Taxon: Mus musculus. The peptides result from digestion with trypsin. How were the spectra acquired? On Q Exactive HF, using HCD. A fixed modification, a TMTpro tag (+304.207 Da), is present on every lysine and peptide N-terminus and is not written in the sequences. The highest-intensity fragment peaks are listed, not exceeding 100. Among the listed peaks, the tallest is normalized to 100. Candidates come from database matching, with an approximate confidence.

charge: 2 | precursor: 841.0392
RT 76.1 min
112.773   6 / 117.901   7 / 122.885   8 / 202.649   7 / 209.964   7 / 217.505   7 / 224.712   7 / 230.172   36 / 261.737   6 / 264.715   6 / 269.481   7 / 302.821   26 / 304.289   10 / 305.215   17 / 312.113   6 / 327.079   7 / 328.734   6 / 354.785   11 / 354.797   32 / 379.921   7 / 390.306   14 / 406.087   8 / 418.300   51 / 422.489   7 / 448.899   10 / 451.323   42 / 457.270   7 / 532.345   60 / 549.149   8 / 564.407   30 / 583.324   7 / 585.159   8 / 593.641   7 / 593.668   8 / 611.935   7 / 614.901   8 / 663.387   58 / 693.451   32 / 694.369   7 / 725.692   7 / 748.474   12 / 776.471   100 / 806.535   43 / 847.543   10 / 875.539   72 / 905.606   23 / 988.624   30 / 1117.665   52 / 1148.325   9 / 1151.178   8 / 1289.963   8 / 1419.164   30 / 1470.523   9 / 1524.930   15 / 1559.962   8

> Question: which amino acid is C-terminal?
Lysine, written K.

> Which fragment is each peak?
  305.215 cleaved tag
  390.306 a1
  418.300 b1
  451.323 y1
  532.345 b2
  564.407 y2
  663.387 b3
  693.451 y3
  748.474 a4
  776.471 b4
  806.535 y4
  847.543 a5
  875.539 b5
  905.606 y5
  988.624 b6
  1117.665 b7

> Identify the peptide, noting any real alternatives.
INMLVIELK, secure

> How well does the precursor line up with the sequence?
Calculation gives m/z 841.0325, hence an error of +7.9 ppm.

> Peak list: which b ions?
b1, b2, b3, b4, b5, b6 and b7.

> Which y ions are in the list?
y1, y2, y3, y4 and y5.

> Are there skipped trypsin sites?
There are none.